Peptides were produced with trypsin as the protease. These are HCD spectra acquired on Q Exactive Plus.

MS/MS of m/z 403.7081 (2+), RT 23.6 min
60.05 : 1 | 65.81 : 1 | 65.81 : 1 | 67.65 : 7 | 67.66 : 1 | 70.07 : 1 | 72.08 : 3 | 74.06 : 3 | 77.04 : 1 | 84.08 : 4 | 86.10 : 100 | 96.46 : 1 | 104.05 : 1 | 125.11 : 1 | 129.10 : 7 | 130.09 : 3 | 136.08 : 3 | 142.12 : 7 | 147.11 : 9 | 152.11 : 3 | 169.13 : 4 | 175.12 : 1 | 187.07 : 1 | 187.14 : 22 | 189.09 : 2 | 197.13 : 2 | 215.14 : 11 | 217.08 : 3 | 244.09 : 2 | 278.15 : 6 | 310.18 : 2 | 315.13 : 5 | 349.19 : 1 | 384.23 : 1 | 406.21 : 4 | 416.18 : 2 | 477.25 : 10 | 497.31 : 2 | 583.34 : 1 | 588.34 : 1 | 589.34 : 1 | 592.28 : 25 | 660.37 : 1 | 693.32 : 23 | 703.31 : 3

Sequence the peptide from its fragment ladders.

Neutral mass 805.402 Da (precursor m/z 403.7081, 2+).

y series read C-terminus first; origin at water plus a proton (19.018):
y1 147.11: +128.09 = K
y2 278.15: +131.04 = M
y3 349.19: +71.04 = A
y4 406.21: +57.02 = G
y5 477.25: +71.04 = A
y6 592.28: +115.03 = D
y7 693.32: +101.04 = T
Last y ion to whole peptide (MH+): 113.09 = L/I

Matched to LTDAGAMK, 805.400 Da calc. The masses do not tell L from I, so that choice is not read from the ladders.

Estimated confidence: confident
Ions assigned: L/I immonium at 86.10, y6 at 592.28, y7 at 693.32, a2 at 187.14, b2 at 215.14, y5 at 477.25, y1 at 147.11, y1-H2O at 129.10, y2 at 278.15, int DAGA at 315.13, y4 at 406.21, K-NH3 immonium at 84.08, y1-NH3 at 130.09, int TD at 217.08, T immonium at 74.06, int TD-CO at 189.09, b2-H2O at 197.13, int DAG at 244.09, y3 at 349.19, M immonium at 104.05, int DA at 187.07